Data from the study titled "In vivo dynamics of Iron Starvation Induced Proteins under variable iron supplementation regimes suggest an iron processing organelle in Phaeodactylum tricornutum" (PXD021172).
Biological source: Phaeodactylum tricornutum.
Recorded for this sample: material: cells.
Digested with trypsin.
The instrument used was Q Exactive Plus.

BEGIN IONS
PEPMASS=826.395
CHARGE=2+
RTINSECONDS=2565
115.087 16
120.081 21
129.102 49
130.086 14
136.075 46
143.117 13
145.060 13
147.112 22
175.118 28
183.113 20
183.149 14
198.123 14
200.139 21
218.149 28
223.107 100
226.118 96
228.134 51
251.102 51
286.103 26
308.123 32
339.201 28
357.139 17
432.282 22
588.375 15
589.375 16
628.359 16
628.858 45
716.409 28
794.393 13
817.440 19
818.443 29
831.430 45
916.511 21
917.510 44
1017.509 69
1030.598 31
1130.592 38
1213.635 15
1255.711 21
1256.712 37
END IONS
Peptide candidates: {"DSTAM(+15.99)LWDLNEGKR": 0.90}
Matched intensity: 22%
Bond coverage: 5 of 13
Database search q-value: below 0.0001
Source protein: Uncharacterized protein (PHATRDRAFT_28694, B7G365)
Residues: 220-233
Precursor neutral mass: 1650.775 Da
Order not fixed by the main ion series: D1-M5, L9-K13
Ions assigned: 1017.509 = y8+, 831.430 = y7+, 1130.592 = y9+, 175.118 = y1+, 716.409 = y6+, 286.103 = b3-H2O+, 357.139 = b4-H2O+, 1213.635 = y10-CH4SO+, 794.393 = p-CH4SO++